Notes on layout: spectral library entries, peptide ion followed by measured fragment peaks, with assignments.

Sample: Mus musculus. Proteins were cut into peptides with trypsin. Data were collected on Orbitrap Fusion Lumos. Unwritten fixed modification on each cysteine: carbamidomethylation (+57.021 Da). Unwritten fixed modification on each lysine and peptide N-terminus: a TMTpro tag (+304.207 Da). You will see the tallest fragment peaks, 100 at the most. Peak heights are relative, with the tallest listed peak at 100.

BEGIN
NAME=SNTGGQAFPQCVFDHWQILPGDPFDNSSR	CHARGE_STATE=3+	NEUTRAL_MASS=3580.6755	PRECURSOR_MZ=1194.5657
110.071 <10> (Imm-H), 120.080 <5> (Imm-F), 136.076 <1>, 138.055 <4>
158.092 <2> (y1-17), 159.091 <3> (Imm-W), 175.119 <7> (y1), 181.588 <3>
198.123 <2> (int. PQ-28), 204.087 <1>, 217.133 <2>, 225.098 <2> (int. DH-28)
226.118 <6> (int. PQ), 230.170 <4>, 232.111 <2> (int. CV-28), 232.177 <1>
245.127 <1> (y2-17), 253.093 <3> (int. DH), 260.106 <2> (int. CV), 262.151 <2> (y2)
270.108 <4> (int. PGD), 295.142 <5>, 305.135 <1>, 305.214 <4> (cleaved tag)
315.145 <2> (int. WQ), 323.225 <2>, 323.677 <3>, 324.145 <3> (int. HW)
349.183 <4> (y3), 358.155 <2>, 360.155 <3> (int. DPF), 361.194 <2>
382.150 <1>, 386.149 <8> (int. PQC), 392.246 <3> (b1), 394.208 <3>
400.161 <2> (int. FDH), 418.299 <1>, 425.223 <2>, 445.214 <1> (y4-18)
446.199 <3> (y4-17), 451.320 <3>, 452.204 <2> (int. HWQ), 463.201 <1>
463.226 <27> (y4), 474.199 <2> (int. PFDN), 485.218 <3> (int. PQCV), 506.289 <3> (b2)
514.229 <2> (int. PGDPF), 521.290 <1>, 522.201 <2> (int. CVFD), 561.228 <2> (y5-17)
567.231 <2> (int. DHWQ), 578.253 <2> (y5), 607.336 <5> (b3), 629.255 <3> (int. PGDPFD)
632.286 <3> (int. PQCVF), 664.358 <3> (b4), 714.300 <1>, 721.379 <5> (b5)
738.404 <2>, 747.313 <7> (int. PQCVFD), 762.342 <1>, 804.362 <5> (y7-18)
805.350 <7> (y7-17), 821.443 <2> (a6), 822.374 <100> (y7), 849.437 <17> (b6)
856.375 <2>, 884.372 <4>, 892.481 <3> (a7), 919.475 <1>
920.372 <1> (y8-17), 920.475 <25> (b7), 994.421 <1> (y9), 1039.547 <9> (a8)
1050.519 <2> (b8-17), 1054.997 <1>, 1067.543 <25> (b8), 1068.997 <2> (b16^2)
1070.459 <1>, 1074.449 <2> (y10-17), 1091.474 <21> (y10), 1133.019 <2> (b17^2)
1198.510 <4>, 1204.560 <7> (y11), 1317.644 <4> (y12), 1428.677 <2> (y13-17)
1445.703 <2> (y13), 1631.775 <3> (y14), 1768.836 <3> (y15), 1922.917 <3> (a15)
1950.909 <3> (b15)
END
Match confidence: 0.99

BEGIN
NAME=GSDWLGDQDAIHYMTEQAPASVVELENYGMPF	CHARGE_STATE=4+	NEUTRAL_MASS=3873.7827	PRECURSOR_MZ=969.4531
110.071 <11> (Imm-H), 120.081 <41> (Imm-F), 136.075 <10> (Imm-Y), 159.091 <9> (Imm-W)
169.097 <6>, 175.119 <5>, 197.128 <5>, 201.123 <5>
215.139 <5>, 222.087 <5>, 226.082 <5>, 226.118 <5>
229.118 <5>, 230.170 <15>, 238.118 <18> (int. PAS-18), 239.114 <6>
240.097 <8>, 242.150 <7>, 243.133 <5>, 244.092 <5>
256.129 <7> (int. PAS), 257.123 <9>, 263.139 <77> (y2), 276.134 <29>
283.103 <5>, 286.139 <6> (int. LGD), 301.114 <9> (int. GDQ), 305.214 <16> (cleaved tag)
330.716 <4>, 335.134 <5> (int. NYG), 337.187 <6>, 340.125 <28>
355.197 <5> (int. PASV), 369.177 <5>, 386.182 <5>, 388.290 <7>
390.303 <10>, 418.298 <38>, 425.214 <9>, 429.748 <5>
431.155 <7>, 436.255 <5>, 438.753 <5>, 448.183 <10>
451.320 <29>, 453.209 <29>, 488.287 <5>, 531.382 <19>
535.323 <9>, 538.351 <13>, 550.315 <4>, 552.277 <18>
552.367 <11>, 564.295 <18> (b3), 593.806 <8>, 660.424 <19>
663.399 <13>, 669.391 <15>, 682.391 <9>, 696.391 <5>
708.457 <11>, 732.450 <4>, 750.372 <23> (b4), 761.472 <8>
782.478 <5>, 858.487 <6>, 863.457 <14> (b5), 875.495 <10>
876.498 <100>, 920.477 <5> (b6), 925.494 <7>, 947.568 <6>
974.564 <5>, 975.567 <72>, 1035.503 <13> (b7), 1039.536 <9>
1122.634 <32>, 1186.606 <4>, 1250.691 <9>, 1278.588 <7> (b9)
1341.791 <4>, 1349.625 <12> (b10), 1385.713 <6>, 1422.740 <21>
1462.709 <26> (b11), 1599.770 <31> (b12), 1734.840 <5> (a13), 1762.833 <28> (b13)
1893.871 <21> (b14), 1976.910 <12> (b15-18), 1994.920 <13> (b15), 2105.949 <7> (b16-18)
2123.963 <21> (b16), 2140.986 <6>, 2224.023 <6> (a17), 2252.021 <35> (b17)
2278.052 <4>, 2305.042 <5> (b18-18), 2323.057 <57> (b18), 2560.167 <10> (b21-18)
END
Match confidence: 0.99